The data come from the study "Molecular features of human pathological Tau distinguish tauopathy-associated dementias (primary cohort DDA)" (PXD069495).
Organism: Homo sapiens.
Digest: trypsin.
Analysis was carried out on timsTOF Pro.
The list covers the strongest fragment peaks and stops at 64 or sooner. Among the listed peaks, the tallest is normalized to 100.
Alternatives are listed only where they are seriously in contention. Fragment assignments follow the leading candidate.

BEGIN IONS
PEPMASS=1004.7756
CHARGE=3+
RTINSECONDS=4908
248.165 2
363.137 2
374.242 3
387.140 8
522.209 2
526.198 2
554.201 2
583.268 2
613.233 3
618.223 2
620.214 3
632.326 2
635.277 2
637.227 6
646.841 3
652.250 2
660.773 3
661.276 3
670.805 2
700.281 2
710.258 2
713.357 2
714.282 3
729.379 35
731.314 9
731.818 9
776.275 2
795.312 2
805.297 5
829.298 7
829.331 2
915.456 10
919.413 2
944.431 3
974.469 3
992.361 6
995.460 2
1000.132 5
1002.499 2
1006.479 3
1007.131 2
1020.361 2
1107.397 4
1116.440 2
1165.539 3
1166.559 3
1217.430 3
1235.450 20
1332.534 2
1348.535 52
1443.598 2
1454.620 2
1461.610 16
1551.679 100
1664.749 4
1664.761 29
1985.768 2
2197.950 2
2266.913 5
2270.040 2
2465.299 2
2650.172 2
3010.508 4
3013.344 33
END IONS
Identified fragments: 363.14 b3; 374.24 y3; 526.20 b4; 613.23 b5; 632.33 y5; 637.23 internal-PDC[Propionamide]YS; 714.28 b6; 729.38 y6; 829.30 b7; 915.46 y7; 992.36 b8; 1002.50 y8; 1107.40 b9; 1165.54 y9; 1217.43 b10-H2O; 1235.45 b10; 1348.54 b11; 1443.60 b12-H2O; 1454.62 y11; 1461.61 b12; 1551.68 y12; 1664.76 y13; 2266.91 b18-NH3; 2650.17 y21
What it could be: {"SQM[Oxidation]YSTDYDQILPDC[Propionamide]YSWPEEVQK": 0.99}
PTMs: oxidation on M3 and propionamide on C15 | Molecular formula: C132H190N30O47S2 | Mass error: +6.9 ppm | Share of listed intensity explained: 68% | Bond coverage: 17 of 23 | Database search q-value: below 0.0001 | Species: Homo sapiens | Observed mass: 3011.305 Da | Order taken from the database: S1-M3, D14-C15, V22-K24